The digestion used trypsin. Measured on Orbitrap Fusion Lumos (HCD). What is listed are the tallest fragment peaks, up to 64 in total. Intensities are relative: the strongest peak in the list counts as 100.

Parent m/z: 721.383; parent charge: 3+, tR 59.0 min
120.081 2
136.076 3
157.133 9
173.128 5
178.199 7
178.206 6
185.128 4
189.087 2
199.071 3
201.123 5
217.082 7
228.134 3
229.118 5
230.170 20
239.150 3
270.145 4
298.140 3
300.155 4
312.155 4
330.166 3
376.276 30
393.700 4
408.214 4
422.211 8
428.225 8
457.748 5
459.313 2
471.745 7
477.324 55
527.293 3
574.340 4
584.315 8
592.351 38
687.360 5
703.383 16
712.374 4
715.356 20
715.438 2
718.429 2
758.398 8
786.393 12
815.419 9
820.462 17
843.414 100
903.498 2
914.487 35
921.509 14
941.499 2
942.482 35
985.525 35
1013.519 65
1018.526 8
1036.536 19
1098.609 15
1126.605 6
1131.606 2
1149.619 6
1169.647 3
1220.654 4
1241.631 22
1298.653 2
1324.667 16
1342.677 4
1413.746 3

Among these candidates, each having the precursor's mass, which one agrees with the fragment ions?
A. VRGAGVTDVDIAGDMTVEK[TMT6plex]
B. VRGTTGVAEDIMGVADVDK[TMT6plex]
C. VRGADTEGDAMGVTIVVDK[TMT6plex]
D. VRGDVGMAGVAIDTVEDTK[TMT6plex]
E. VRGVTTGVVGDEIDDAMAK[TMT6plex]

D. Matched b and y ions stand at 1 for A, 1 for B, 1 for C, 22 for D and 1 for E.

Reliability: 99%
What each peak is:
120.081  b2-NH3++
157.133  internal AI-CO
173.128  internal TV-CO
185.128  internal AI
189.087  internal DT-CO
199.071  internal DT-H2O
201.123  internal TV
217.082  internal DT
228.134  internal AGV
229.118  internal ID
230.170  intact tag
239.150  b2-NH3
300.155  internal AID
312.155  internal IDT-H2O
330.166  internal IDT
376.276  y1
393.700  b8++
422.211  b9++
428.225  b4
459.313  y2-H2O
471.745  b10++
477.324  y2
527.293  b5
574.340  y3-H2O
584.315  b6
592.351  y3
687.360  a7
703.383  y4-H2O
712.374  b15-H2O++
715.356  b7
758.398  a8
786.393  b8
815.419  a9
820.462  y5
843.414  b9
903.498  y6-H2O
914.487  a10
921.509  y6
942.482  b10
985.525  a11
1013.519  b11
1018.526  y7-H2O
1036.536  y7
1098.609  a12
1126.605  b12
1131.606  y8-H2O
1149.619  y8
1220.654  y9
1241.631  b13
1324.667  b14-H2O
1342.677  b14